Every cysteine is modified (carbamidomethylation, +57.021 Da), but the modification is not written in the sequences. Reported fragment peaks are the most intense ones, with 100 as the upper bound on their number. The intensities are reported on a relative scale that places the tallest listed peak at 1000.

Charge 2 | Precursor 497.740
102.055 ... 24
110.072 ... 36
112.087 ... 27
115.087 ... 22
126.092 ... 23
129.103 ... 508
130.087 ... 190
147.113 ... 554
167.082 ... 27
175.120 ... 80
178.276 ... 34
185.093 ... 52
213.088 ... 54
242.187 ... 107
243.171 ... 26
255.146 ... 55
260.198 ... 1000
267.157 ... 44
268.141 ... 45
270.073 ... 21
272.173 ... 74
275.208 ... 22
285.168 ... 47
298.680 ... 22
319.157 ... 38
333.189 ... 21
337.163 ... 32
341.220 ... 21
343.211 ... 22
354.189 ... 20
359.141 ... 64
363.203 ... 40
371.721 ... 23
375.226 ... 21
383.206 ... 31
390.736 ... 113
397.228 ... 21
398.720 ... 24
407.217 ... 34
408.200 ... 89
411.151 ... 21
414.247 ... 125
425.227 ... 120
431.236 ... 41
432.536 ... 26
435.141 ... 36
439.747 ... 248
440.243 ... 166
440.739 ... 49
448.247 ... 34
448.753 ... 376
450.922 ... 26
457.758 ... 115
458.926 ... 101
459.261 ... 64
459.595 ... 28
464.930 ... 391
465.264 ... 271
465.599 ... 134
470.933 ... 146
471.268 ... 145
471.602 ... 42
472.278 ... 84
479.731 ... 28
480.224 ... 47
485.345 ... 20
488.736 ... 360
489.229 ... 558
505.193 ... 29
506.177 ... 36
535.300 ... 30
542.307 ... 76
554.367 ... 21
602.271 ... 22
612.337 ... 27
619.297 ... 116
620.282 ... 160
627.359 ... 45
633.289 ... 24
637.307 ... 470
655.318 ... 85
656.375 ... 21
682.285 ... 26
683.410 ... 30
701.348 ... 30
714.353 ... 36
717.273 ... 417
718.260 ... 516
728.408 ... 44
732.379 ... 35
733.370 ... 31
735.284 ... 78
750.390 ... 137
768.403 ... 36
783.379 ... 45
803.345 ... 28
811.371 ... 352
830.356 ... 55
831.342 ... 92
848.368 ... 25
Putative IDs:
1. QRS(ph)APDLK [0.99]
Molecular formula: C38H68N13O16P; Bonds covered: 5 of 7; Observed mass: 993.465 Da
Labelled peaks:
  260.198 y2
  489.229 prec-NH3²⁺
  147.113 y1
  718.260 b6-NH3
  129.103 y1-H2O
  637.307 b6-H3PO4
  717.273 b6-H2O
  448.753 prec-H3PO4²⁺
  488.736 prec-H2O²⁺
  130.087 y1-NH3
  750.390 b7-H3PO4
  425.227 b4-H3PO4
  242.187 y2-H2O
  831.342 b7-NH3
  472.278 y4
  735.284 b6
  359.141 b6-H2O²⁺
  830.356 b7-H2O
  213.088 int. PD
  185.093 int. PD-CO
  285.168 b2
  268.141 b2-NH3
  267.157 b2-H2O
  319.157 b6-H3PO4²⁺
  506.177 b4-NH3
  435.141 b3-NH3
  505.193 b4-H2O
  612.337 y6-H3PO4
  112.087 imm. R-NH3
  243.171 y2-NH3
  848.368 b7
  375.226 y3
  354.189 b3-H3PO4

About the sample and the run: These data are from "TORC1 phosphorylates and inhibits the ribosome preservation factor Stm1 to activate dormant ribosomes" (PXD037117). Species in the dataset: Saccharomyces cerevisiae and Homo sapiens. The sample: extract: phosphopeptides (Fe(III)-IMAC enrichment). Acquired on Orbitrap Fusion Lumos.